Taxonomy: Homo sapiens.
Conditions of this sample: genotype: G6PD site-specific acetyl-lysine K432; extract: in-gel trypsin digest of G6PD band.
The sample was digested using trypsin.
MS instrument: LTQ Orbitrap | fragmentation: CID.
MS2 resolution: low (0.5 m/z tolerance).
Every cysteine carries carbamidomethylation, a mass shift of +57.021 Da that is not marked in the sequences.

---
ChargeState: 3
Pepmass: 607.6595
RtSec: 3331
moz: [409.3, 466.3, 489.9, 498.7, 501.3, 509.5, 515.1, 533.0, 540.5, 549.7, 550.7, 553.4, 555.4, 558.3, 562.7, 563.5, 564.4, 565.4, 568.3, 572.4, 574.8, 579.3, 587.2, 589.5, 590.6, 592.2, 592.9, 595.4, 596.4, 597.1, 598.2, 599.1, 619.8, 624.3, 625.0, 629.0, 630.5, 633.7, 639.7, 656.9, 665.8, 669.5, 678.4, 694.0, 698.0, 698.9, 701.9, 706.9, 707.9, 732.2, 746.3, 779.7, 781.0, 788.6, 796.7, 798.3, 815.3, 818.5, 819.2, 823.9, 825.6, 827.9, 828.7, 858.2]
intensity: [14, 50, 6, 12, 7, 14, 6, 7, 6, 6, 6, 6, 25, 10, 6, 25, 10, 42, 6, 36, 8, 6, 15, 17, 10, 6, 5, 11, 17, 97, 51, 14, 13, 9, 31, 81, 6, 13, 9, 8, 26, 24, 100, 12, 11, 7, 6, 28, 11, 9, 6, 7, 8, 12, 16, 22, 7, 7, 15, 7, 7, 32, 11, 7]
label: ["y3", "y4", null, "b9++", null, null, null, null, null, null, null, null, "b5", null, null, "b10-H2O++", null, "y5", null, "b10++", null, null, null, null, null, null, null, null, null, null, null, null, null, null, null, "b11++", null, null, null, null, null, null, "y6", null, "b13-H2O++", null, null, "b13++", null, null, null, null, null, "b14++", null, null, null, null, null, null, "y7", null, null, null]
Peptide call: RDGLLPENTFIVGYAR, 99%
Mods: none
Molecular formula: C82H129N23O24
Monoisotopic mass: 1819.9581 Da
Precursor error: -0.8 ppm
Intensity explained: 39%
From protein: Glucose-6-phosphate 1-dehydrogenase (G6PD, P11413)
Protein positions: 57-72
Cleavage: one end was not made by the enzyme